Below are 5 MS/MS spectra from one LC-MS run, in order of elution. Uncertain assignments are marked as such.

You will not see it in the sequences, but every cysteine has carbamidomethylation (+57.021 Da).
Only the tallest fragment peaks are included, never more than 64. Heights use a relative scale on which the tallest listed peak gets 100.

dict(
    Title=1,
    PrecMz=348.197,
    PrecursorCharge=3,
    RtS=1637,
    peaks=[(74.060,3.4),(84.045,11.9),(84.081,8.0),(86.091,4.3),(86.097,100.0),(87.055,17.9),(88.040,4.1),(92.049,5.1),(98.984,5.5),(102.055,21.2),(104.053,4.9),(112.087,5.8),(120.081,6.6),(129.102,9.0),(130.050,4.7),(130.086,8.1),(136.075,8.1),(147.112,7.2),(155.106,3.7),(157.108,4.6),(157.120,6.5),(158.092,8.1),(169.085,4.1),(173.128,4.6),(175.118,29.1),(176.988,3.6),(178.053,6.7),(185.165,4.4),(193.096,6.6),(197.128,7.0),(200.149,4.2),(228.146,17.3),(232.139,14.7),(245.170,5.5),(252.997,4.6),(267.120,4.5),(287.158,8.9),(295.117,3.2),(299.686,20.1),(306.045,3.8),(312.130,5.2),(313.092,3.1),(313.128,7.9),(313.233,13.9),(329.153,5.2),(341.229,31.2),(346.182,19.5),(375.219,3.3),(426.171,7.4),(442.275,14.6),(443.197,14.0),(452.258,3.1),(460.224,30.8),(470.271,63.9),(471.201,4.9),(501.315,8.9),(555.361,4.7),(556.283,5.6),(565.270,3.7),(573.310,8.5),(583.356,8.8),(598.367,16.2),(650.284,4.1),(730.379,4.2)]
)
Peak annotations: 175.118 is y1, 232.139 is y2, 346.182 is y3, 460.224 is y4, 573.310 is y5, 287.158 is y5(2+), 228.146 is b2, 341.229 is b3, 470.271 is b4, 583.356 is b5, 157.108 is y1-H2O, 158.092 is y1-NH3, 329.153 is y3-NH3, 443.197 is y4-NH3, 556.283 is y5-NH3, 452.258 is b4-H2O, 200.149 is a2, 313.233 is a3, 442.275 is a4, 555.361 is a5, 84.045 is immonium E-H2O, 86.097 is immonium L/I, 87.055 is immonium N, 102.055 is immonium E, 112.087 is immonium R-NH3
Putative IDs: {"RAIELNNGR": "85%"}
Elemental formula: C42H75N17O14

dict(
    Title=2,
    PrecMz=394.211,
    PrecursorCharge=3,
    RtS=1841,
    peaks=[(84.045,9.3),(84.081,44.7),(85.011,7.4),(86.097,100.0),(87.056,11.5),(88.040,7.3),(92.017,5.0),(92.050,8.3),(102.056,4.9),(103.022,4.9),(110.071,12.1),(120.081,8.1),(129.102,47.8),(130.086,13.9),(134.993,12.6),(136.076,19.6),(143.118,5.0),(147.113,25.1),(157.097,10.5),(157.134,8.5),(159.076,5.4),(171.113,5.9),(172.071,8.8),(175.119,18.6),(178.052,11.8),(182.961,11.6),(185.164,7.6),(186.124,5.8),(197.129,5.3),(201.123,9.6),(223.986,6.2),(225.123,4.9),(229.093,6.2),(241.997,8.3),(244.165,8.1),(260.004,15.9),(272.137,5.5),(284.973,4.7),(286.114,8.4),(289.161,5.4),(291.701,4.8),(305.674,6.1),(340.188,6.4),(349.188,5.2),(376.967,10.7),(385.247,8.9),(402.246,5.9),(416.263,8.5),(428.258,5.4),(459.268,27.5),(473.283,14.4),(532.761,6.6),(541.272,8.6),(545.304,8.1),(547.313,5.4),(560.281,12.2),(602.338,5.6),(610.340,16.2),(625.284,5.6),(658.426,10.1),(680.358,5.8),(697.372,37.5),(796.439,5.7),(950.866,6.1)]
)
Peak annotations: 175.119 is y1, 289.161 is y2, 402.246 is y3, 473.283 is y4, 610.340 is y5, 305.674 is y5(2+), 697.372 is y6, 349.188 is y6(2+), 796.439 is y7, 541.272 is y10(2+), 157.097 is b2, 272.137 is y2-NH3, 340.188 is y6-H2O(2+), 532.761 is y10-NH3(2+), 129.102 is a2, 172.071 is internal GN, 229.093 is internal NN, 286.114 is internal GNN, 86.097 is immonium L/I, 87.056 is immonium N, 110.071 is immonium H
Putative IDs: {"VGNNVSHALNR": "99%"}
Elemental formula: C48H81N19O16
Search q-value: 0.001

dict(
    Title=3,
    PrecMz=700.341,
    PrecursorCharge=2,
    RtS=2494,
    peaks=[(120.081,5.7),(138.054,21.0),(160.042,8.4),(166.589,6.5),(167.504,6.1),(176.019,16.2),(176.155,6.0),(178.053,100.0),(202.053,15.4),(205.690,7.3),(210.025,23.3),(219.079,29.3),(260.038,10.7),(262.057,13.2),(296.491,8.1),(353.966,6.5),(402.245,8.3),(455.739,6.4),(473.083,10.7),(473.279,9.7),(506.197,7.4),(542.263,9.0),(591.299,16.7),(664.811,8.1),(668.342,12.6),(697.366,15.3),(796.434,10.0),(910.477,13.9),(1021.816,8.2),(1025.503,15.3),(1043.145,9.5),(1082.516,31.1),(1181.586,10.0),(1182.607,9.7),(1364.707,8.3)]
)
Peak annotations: 402.245 is y3, 473.279 is y4, 697.366 is y6, 796.434 is y7, 910.477 is y8, 455.739 is y8(2+), 1025.503 is y9, 1082.516 is y10, 1181.586 is y11, 591.299 is y11(2+), 664.811 is y12(2+), 219.079 is b2
Putative IDs: {"AM[+15.9949]VGN[+0.9840]NVSHALNR": "99%"}
Elemental formula: C56H94N20O20S
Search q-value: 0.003

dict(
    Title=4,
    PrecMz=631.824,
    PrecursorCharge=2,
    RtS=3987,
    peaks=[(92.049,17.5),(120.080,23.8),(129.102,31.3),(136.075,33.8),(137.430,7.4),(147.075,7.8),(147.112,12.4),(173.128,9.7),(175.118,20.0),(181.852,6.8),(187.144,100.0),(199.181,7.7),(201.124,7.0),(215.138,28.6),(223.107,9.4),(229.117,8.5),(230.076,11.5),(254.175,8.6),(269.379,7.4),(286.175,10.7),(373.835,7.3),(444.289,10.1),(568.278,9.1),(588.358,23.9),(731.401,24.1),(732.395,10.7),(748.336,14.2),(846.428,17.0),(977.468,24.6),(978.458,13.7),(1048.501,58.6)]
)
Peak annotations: no assignments
Putative IDs: none found

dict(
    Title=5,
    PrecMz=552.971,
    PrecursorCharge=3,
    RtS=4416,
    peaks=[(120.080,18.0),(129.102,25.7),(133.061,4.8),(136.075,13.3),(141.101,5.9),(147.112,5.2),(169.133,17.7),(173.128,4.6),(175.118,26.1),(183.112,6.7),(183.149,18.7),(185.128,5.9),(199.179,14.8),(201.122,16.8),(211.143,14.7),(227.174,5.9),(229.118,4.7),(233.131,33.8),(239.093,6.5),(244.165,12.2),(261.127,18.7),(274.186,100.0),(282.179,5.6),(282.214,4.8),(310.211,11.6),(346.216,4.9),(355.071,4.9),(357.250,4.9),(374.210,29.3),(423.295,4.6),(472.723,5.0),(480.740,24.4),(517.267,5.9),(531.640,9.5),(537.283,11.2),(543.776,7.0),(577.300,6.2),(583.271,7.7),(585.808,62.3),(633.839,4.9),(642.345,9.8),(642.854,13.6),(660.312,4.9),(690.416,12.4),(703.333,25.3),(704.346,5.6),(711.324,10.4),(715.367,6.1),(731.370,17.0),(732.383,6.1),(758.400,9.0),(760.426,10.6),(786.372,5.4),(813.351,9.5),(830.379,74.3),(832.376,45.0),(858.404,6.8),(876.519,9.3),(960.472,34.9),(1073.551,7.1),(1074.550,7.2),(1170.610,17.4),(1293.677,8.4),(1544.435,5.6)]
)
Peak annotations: no assignments
Putative IDs: none found

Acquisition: Metaproteomics of free-living bacterioplankton (0.2–3 µm) during a North Sea spring phytoplankton bloom, sampled at 7 am and 9 pm on three consecutive days to resolve semi-diurnal changes, plus single morning samples six days before and four days after to capture longer-term changes. Each filter was analysed in replicate by gel fractionation LC-MS/MS. Seawater sequentially filtered (10, 3, 0.2 µm); 0.2 µm filter proteins extracted, TCA precipitated, SDS-PAGE separated into 20 gel slices, in-gel trypsin digestion; label-free LC-MS/MS on Q Exactive. Experimental condition: organism: bacterioplankton community (unclassified bacteria); material: seawater, 0.2-3 µm filter fraction (free-living bacteria); setting: coastal North Sea, 1 m depth, spring phytoplankton bloom; time: sampling day 7; time of day: 9 pm (late); fraction: gel slice 20. Digestion enzyme: trypsin. Spectra were acquired by HCD fragmentation; the instrument was Q Exactive.